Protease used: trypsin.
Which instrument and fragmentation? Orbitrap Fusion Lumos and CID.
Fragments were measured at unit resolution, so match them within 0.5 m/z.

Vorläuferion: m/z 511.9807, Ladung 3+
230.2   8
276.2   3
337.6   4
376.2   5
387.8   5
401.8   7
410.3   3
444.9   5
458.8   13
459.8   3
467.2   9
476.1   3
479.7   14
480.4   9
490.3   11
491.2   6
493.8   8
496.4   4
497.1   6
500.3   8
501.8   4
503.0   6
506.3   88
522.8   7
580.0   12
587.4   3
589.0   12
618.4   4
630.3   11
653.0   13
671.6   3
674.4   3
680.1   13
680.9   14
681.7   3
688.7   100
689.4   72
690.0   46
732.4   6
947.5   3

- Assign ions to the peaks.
  376.2 y1, 401.8 b3^2, 458.8 b4^2, 490.3 y2, 506.3 parent-18^3, 522.8 b5^2, 580.0 b6^2, 587.4 b1, 618.4 y3, 674.4 b2, 732.4 y4, 947.5 y6

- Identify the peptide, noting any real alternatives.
  [TMT6plex]-K[TMT6plex]SQNQNK[TMT6plex]
P(correct): 99%

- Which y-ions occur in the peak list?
  y1, y2, y3, y4 and y6.

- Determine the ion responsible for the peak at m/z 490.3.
  The peak at m/z 490.3 is assigned to y2, which represents the last 2 residues (NK), charge 1+.

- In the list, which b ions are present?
  b1, b2, b3, b4, b5 and b6.

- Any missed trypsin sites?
  Yes: after K1 (1 in all).